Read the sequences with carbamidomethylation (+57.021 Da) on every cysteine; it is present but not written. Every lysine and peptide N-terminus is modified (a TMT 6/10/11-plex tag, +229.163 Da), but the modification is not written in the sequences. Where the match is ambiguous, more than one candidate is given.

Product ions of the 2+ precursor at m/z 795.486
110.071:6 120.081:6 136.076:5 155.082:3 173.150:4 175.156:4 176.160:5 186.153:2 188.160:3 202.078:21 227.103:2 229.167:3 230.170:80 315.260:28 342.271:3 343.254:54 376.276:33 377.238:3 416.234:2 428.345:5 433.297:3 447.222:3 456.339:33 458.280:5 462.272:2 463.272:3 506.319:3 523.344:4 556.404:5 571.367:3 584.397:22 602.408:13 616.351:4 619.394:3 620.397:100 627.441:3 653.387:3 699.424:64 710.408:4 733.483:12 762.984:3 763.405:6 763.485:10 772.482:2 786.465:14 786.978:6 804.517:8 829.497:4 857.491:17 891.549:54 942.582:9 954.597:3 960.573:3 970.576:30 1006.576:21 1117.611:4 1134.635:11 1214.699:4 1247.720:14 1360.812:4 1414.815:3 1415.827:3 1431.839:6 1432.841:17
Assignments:
376.276 → y1 +K
523.344 → y2 +F
620.397 → y3 +P
733.483 → y4 +L
804.517 → y5 +A
891.549 → y6 +S
1006.576 → y7 +N(deam)
1134.635 → y8 +Q
1247.720 → y9 +I
343.254 → b1 +I
456.339 → b2 +I
584.397 → b3 +Q
699.424 → b4 +N(deam)
857.491 → b6 +SA
970.576 → b7 +L
1214.699 → b9 +PF
506.319 → y2-NH3
1117.611 → y8-NH3
315.260 → a1
428.345 → a2
556.404 → a3
829.497 → a6
942.582 → a7
786.978 → precursor-NH3^2
120.081 → immonium F
230.170 → intact tag
Best match: IIQN(deam)SALPFK
Reliability: very high, 99%
Close rivals: none in contention
Modifications: deamidation on N4
Formula: C69[13C]8H126N14[15N]2O19
Monoisotopic mass: 1588.9594 Da
Matched intensity: 77%
Cleavages seen: 9 of 9
Measured neutral mass: 1588.957 Da
Order not shown by the fragments: none

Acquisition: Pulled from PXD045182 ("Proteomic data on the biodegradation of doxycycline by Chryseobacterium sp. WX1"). Species of origin: Chryseobacterium sp. P567. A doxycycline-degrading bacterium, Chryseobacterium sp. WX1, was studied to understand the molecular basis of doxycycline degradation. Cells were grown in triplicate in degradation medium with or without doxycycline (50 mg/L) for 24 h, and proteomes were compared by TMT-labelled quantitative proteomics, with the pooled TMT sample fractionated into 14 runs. Experimental condition: strain: WX1; material: cells; time: 24 h; medium: doxycycline degradation medium. Protein cleavage by trypsin. Instrument: Orbitrap Exploris 480 (fragmentation by HCD).